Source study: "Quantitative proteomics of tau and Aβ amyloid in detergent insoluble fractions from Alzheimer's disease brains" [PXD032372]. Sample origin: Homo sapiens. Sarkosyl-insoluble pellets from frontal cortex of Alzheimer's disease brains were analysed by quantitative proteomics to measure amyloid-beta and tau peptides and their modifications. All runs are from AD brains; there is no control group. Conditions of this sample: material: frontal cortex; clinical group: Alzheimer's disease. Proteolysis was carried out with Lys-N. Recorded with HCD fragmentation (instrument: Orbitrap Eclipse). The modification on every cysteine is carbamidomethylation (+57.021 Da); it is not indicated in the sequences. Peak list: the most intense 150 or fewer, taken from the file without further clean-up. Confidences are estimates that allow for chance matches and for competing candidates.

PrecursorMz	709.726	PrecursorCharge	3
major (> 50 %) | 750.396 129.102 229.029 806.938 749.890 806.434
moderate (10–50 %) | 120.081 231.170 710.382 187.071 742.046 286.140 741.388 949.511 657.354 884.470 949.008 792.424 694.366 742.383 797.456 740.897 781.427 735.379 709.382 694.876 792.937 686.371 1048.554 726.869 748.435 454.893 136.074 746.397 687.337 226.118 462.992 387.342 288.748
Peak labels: 231.170 (y2), 286.140 (internal VGE), 657.354 (b12^2), 687.337 (b6), 740.897 (b14-18^2), 741.388 (b14-17^2), 749.890 (b14^2), 750.396 (b14^2 isotope), 797.456 (y8-17), 806.434 (b15^2), 806.938 (b15^2 isotope), 884.470 (b17^2), 949.008 (b18^2), 949.511 (b18^2 isotope)
Matches:
* KSENDLKALQSVGQIVGEVL (confidence 0.90)
Modified residues: none
Formula: C92H159N25O32
Calculated mass: 2126.1583 Da
Bonds covered: 6 of 19
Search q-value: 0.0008
Protein match: 26S proteasome regulatory subunit 10B (PSMC6, P62333)
Residues: 42-61
Observed mass: 2126.156 Da